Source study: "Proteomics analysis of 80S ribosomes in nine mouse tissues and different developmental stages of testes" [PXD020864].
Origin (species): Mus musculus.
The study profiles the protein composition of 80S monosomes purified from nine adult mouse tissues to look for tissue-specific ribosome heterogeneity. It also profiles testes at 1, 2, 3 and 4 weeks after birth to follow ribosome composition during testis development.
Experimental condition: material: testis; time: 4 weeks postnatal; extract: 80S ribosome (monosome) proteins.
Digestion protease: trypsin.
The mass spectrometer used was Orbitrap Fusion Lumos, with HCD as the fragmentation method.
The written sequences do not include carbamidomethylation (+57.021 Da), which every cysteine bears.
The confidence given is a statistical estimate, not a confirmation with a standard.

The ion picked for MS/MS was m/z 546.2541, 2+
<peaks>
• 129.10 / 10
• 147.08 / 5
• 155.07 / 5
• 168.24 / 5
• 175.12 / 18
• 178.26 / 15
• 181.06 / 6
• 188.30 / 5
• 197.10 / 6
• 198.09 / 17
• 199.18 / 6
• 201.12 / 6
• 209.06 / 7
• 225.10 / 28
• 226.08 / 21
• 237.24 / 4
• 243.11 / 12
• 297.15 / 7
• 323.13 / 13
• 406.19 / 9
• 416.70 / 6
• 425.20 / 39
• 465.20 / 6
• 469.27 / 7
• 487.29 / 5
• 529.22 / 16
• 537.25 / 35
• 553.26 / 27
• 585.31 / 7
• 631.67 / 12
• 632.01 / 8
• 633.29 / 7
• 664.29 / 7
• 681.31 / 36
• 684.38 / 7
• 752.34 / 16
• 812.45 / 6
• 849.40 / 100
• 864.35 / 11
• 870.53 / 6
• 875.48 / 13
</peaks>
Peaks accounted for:
m/z 175.12: y1
m/z 406.19: y3
m/z 553.26: y4
m/z 681.31: y5
m/z 752.34: y6
m/z 849.40: y7
m/z 425.20: y7++
m/z 243.11: b2
m/z 664.29: y5-NH3
m/z 416.70: y7-NH3++
m/z 225.10: b2-H2O
m/z 226.08: b2-NH3
m/z 323.13: b3-NH3
m/z 537.25: p-H2O++
m/z 297.15: PAQ internal
Suggested sequence: QNPAQFCAR [near certain]
Modifications: only the fixed ones; Error: -3.8 ppm; Cleavages seen: 6 of 8; From protein: Reticulophagy regulator 2 (Retreg2, Q6NS82); Organism: Mus musculus; Neutral mass: 1090.494 Da